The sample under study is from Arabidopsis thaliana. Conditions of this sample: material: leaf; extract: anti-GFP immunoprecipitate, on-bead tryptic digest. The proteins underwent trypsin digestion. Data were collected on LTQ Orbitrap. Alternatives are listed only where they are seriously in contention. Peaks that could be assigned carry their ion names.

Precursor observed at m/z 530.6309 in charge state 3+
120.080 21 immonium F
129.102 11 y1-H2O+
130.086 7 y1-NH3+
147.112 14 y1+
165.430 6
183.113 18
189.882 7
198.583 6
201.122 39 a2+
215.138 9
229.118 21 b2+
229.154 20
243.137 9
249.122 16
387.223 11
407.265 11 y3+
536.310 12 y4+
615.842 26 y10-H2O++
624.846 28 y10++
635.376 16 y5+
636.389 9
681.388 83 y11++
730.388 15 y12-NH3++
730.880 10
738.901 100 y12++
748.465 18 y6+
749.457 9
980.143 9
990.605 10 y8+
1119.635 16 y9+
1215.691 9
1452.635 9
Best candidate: LDLEENKIVEFIK
Confidence: secure
Calculated monoisotopic mass: 1588.8712 Da
Mass error: -0.2 ppm
Measured neutral mass: 1588.871 Da